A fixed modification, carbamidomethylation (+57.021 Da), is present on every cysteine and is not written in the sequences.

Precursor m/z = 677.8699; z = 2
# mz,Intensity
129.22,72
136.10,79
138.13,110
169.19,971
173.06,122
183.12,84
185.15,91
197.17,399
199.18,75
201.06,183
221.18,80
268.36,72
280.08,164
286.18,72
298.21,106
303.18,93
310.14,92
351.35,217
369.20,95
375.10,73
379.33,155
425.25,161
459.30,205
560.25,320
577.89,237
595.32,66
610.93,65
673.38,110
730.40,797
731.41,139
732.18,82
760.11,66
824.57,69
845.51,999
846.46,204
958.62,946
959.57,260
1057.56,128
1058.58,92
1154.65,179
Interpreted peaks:
303.18  y(2) +QR
459.30  y(4) +GV
560.25  y(5) +T
673.38  y(6) +L
730.40  y(7) +G
845.51  y(8) +D
958.62  y(9) +I
1057.56  y(10) +V
1154.65  y(11) +P
577.89  y(11) 2+
201.06  b(2) +EA
298.21  b(3) +P
286.18  y(2)-NH3
183.12  b(2)-H2O
280.08  b(3)-H2O
379.33  b(4)-H2O
173.06  a(2)
369.20  a(4)
731.41  y(7) 13C
846.46  y(8) 13C
959.57  y(9) 13C
1058.58  y(10) 13C
Putative peptide: EAPVIDGLTGVQR (near certain)
Monoisotopic mass: 1353.7252 Da; Precursor error: +0.0 ppm; Matched intensity: 67%; Bonds covered: 9 of 12; Taxon: Mycolicibacterium smegmatis; Observed mass: 1353.725 Da; Stretches of unproven order: E1-A2, G10-V11, Q12-R13

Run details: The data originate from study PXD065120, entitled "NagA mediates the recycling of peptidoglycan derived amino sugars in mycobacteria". Sample: Mycolicibacterium smegmatis. Proteolysis was carried out with trypsin. MS instrument: Orbitrap Fusion. Fragment masses are of low resolution, good to about 0.5 m/z.